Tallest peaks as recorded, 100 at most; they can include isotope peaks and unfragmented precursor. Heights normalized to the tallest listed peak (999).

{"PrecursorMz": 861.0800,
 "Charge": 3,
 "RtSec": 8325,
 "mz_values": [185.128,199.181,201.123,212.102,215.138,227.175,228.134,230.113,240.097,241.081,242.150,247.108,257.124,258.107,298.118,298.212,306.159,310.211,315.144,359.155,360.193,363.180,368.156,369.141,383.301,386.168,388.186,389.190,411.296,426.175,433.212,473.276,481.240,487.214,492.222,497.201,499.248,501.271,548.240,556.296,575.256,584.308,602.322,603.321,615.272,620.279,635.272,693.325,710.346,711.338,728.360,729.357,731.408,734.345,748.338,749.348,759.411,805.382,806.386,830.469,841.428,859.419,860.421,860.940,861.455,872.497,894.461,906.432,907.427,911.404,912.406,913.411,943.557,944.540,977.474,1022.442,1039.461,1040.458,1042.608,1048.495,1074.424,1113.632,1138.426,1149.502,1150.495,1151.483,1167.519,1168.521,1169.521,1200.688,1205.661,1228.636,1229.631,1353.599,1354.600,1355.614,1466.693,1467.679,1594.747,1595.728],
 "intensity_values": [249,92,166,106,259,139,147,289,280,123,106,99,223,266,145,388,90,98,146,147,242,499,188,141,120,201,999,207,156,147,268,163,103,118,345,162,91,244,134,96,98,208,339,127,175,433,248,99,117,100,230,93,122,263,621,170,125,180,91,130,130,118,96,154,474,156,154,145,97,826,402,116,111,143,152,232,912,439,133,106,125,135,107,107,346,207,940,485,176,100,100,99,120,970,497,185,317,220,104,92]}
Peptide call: [Gln->pyro-Glu]-QYLLTQEQQLWQQYQQEGMR, probability 99%
Molecular formula: C114H169N31O36S
Precursor mass error: +4.4 ppm
Intensity explained: 65%
Cleavages seen: 15 of 19
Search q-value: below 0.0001
Measured neutral mass: 2580.218 Da
Order not shown by the fragments: Q1-L3, Q6-E7, M19-R20
Ion assignments: 199.181 (LL-CO internal) | 212.102 (TQ-H2O internal) | 215.138 (LT internal) | 227.175 (LL internal) | 230.113 (TQ internal) | 240.097 (QE-H2O internal) | 242.150 (QL internal) | 247.108 (a2) | 257.124 (QQ internal) | 258.107 (QE internal) | 306.159 (y2) | 315.144 (WQ internal) | 359.155 (TQE internal) | 360.193 (a3) | 363.180 (y3) | 368.156 (QEQ-H2O internal) | 386.168 (QEQ internal) | 388.186 (b3) | 389.190 (b3 iso1) | 473.276 (a4) | 487.214 (TQEQ internal) | 492.222 (y4) | 499.248 (EQQL internal) | 501.271 (b4) | 575.256 (y9-H2O++) | 584.308 (b5-H2O) | 602.322 (b5) | 603.321 (b5 iso1) | 620.279 (y5) | 748.338 (y6) | 749.348 (y6 iso1) | 859.419 (b7) | 860.421 (b7 iso1) | 911.404 (y7) | 912.406 (y7 iso1) | 913.411 (y7 iso2) | 1022.442 (y8-NH3) | 1039.461 (y8) | 1040.458 (y8 iso1) | 1149.502 (y9-H2O) | 1150.495 (y9-NH3) | 1167.519 (y9) | 1168.521 (y9 iso1) | 1169.521 (y9 iso2) | 1353.599 (y10) | 1354.600 (y10 iso1) | 1355.614 (y10 iso2) | 1466.693 (y11) | 1594.747 (y12)

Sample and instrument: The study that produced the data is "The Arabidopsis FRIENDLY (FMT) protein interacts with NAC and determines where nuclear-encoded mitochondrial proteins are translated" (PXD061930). Sample: Arabidopsis thaliana. Experimental condition: material: seedlings; time: 8 days growth, 6 h biotin labelling; medium: liquid medium; extract: streptavidin-purified biotinylated proteins, on-bead trypsin digest. Peptides were produced with trypsin as the protease. The experiment used Q Exactive Plus as its mass spectrometer.